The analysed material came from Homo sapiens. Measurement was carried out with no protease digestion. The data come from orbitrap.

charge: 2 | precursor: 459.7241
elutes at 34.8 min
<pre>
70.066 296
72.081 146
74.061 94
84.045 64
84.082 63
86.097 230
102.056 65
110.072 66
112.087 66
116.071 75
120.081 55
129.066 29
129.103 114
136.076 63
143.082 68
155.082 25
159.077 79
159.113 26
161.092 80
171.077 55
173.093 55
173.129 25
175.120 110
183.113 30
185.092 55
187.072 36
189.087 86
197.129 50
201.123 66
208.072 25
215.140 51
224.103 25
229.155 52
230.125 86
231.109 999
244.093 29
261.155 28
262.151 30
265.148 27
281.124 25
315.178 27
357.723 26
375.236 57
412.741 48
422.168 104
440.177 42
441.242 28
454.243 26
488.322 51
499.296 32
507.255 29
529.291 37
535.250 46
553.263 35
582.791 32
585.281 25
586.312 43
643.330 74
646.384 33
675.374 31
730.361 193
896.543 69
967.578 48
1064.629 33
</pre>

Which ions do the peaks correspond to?
immonium P = 70.066, immonium T = 74.061, immonium R-NH3 = 112.087, a2 = 161.092, b2-H2O = 171.077, y1 = 175.120, b2 = 189.087, y4 2+ = 265.148, y4 = 529.291, y5 = 586.312, y6 = 643.330, y7 = 730.361

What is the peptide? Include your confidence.
STSGGPWAR
Conf.: 99%

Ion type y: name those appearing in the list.
y1, y4, y5, y6 and y7.

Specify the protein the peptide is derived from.
Lysine-specific demethylase 6B (KDM6B, O15054), residues 872 to 880.